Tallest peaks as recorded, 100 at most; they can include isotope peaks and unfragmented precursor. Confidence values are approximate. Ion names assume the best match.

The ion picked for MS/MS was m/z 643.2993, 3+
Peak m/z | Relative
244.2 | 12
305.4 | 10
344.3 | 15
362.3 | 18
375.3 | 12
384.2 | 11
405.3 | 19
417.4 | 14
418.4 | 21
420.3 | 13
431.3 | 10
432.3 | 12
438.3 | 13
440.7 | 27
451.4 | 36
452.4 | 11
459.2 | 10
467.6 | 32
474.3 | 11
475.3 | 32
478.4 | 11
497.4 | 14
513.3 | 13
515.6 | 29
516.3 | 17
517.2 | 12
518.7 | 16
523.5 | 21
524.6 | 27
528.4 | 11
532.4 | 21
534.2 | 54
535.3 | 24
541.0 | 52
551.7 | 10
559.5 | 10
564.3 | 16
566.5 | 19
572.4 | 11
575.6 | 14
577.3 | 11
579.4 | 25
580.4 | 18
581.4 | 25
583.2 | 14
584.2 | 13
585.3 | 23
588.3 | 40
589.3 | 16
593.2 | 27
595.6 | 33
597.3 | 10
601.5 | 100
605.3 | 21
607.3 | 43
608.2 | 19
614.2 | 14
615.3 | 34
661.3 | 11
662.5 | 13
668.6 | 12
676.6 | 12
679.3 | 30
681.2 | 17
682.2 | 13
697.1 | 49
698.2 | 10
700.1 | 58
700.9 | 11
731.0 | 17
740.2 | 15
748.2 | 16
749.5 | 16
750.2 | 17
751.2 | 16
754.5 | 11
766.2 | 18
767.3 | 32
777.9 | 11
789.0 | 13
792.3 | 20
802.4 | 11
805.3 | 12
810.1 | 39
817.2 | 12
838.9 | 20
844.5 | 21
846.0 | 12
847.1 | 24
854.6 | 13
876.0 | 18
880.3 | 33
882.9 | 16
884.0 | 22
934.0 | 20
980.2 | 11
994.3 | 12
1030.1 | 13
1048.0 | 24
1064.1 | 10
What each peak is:
  467.6 y7²⁺
  524.6 y8²⁺
  541.0 b7²⁺
  615.3 b8²⁺
  700.1 y5
  700.9 y5 isotope
  767.3 b4
  847.1 y6
  880.3 b5
  934.0 y7
  994.3 b6
  1048.0 y8
Match: (itraq8)-ISDFLNSFDM(diox)SC(cam)R (very likely, 85%); else another sequence or form (long shot, 15%)
Mods: an iTRAQ 8-plex tag on the N-terminus, dioxidation on M10 and carbamidomethylation on C12 | Chemical formula: C74[13C]7H126N21[15N]O28S2 | Mass error: +0.1 ppm | From protein: Protein BRICK1 (Brk1, A6IBT1) | Observed mass: 1926.876 Da | Order taken from the database: I1-F4, D9-R13

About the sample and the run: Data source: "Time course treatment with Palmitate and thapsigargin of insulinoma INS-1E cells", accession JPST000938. The biological source of the sample is Rattus rattus. Rat INS-1E insulinoma cells were treated with palmitate or thapsigargin over a time course (0, 4, 16, 24 h) in biological duplicate, each set labelled with iTRAQ 8-plex. The study maps the beta-cell proteome response to lipotoxicity and ER stress. Recorded for this sample: material: INS-1E insulinoma cells; strain: INS-1E. For digestion, trypsin was used. The fragmentation method was CID, and the measurements were made on LTQ Orbitrap Velos. Fragment m/z values are accurate only to about 0.5.